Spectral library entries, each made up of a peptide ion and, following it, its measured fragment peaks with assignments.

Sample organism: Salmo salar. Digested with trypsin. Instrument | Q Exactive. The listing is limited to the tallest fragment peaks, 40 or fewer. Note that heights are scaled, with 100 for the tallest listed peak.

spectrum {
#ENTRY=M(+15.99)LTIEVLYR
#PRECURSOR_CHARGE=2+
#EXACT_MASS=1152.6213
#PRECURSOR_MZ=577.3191
> moz=169.133; RelativeIntensity=38
> moz=173.128; RelativeIntensity=78
> moz=201.123; RelativeIntensity=50
> moz=233.132; RelativeIntensity=74; label=a2
> moz=251.102; RelativeIntensity=91
> moz=261.127; RelativeIntensity=41; label=b2
> moz=279.097; RelativeIntensity=28
> moz=299.123; RelativeIntensity=30
> moz=321.154; RelativeIntensity=13; label=y2-NH3
> moz=344.162; RelativeIntensity=13; label=b3-H2O
> moz=358.209; RelativeIntensity=5
> moz=362.173; RelativeIntensity=12; label=b3
> moz=421.207; RelativeIntensity=6
> moz=434.240; RelativeIntensity=4; label=y3-NH3
> moz=443.252; RelativeIntensity=3; label=int. TIEV
> moz=451.267; RelativeIntensity=18; label=y3
> moz=471.294; RelativeIntensity=3
> moz=493.276; RelativeIntensity=6
> moz=525.322; RelativeIntensity=7
> moz=536.318; RelativeIntensity=7
> moz=550.335; RelativeIntensity=36; label=y4
> moz=567.316; RelativeIntensity=3
> moz=653.314; RelativeIntensity=2
> moz=661.368; RelativeIntensity=3; label=y5-H2O
> moz=662.348; RelativeIntensity=3; label=y5-NH3
> moz=679.376; RelativeIntensity=53; label=y5
> moz=721.384; RelativeIntensity=10
> moz=730.376; RelativeIntensity=3
> moz=792.462; RelativeIntensity=58; label=y6
> moz=849.477; RelativeIntensity=3
> moz=853.335; RelativeIntensity=3
> moz=875.499; RelativeIntensity=11; label=y7-H2O
> moz=881.342; RelativeIntensity=3
> moz=893.508; RelativeIntensity=100; label=y7
> moz=903.486; RelativeIntensity=3
> moz=960.457; RelativeIntensity=5
> moz=1006.585; RelativeIntensity=11; label=y8
> moz=1016.581; RelativeIntensity=28
> moz=1075.485; RelativeIntensity=3
}
Confidence in the match: near certain